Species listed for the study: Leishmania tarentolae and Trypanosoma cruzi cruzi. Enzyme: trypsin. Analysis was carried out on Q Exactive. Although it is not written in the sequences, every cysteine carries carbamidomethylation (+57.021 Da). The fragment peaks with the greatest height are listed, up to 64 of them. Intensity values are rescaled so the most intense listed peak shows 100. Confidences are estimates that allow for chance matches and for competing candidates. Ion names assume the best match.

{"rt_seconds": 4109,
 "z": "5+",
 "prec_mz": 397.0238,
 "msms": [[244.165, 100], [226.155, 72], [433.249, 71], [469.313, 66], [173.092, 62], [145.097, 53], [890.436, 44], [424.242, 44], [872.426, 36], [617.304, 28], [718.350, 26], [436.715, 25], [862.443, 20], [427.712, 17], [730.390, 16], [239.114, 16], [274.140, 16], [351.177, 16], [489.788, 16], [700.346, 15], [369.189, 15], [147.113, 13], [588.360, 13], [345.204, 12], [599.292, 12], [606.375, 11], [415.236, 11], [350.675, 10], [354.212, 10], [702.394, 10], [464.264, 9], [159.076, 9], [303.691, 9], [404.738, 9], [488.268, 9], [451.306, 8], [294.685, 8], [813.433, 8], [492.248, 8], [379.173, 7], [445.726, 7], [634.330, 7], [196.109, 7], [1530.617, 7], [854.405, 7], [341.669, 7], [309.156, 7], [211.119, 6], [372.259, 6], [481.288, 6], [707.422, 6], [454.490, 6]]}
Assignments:
244.165: y2
226.155: y2-H2O
433.249: y8++
469.313: y4
173.092: b2
145.097: a2
890.436: b8
424.242: y8-H2O++
872.426: b8-H2O
617.304: int PERFS
436.715: b8-H2O++
862.443: a8
730.390: int PERFSI
239.114: int TH
274.140: b3
489.788: y9++
147.113: y1
345.204: y6-H2O++
606.375: y5
354.212: y6++
464.264: int THPK
159.076: int GT
303.691: y5++
404.738: y7++
451.306: y4-H2O
445.726: b8++
211.119: int TH-CO
372.259: y3
707.422: y6
Best match: TATPERFSILGTTHPKPK 99%
PTMs: none
Monoisotopic mass: 1980.0793 Da
Observed mass: 1980.083 Da
Cleavage: one end was not made by the enzyme
Residues whose order the peaks leave open: T1-A2, P4-S8